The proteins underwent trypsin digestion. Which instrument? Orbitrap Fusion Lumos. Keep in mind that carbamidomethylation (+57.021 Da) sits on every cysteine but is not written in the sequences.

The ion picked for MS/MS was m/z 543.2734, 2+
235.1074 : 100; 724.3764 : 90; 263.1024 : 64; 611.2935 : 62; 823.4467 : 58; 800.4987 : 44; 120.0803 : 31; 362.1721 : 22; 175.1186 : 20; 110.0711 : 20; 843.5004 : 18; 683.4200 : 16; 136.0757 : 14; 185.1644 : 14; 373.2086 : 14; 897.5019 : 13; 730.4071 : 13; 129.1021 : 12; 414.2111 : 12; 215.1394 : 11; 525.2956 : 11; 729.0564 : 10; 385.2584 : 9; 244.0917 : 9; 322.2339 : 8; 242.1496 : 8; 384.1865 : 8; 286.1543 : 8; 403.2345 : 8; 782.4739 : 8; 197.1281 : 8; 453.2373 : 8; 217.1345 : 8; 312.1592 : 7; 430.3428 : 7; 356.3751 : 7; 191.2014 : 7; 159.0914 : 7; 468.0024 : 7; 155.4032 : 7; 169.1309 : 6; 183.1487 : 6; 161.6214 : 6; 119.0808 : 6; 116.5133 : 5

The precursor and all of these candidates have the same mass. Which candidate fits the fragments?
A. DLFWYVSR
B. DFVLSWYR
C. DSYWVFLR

Best fit: B
Per candidate, the matched b and y ions number 1 for A, 6 for B and 1 for C.

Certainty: 0.99
Ion assignments: F immonium 120.0803, Y immonium 136.0757, W immonium 159.0914, y1 175.1186, a2 235.1074, b2 263.1024, b3 362.1721, y4 611.2935, y5 724.3764, y6 823.4467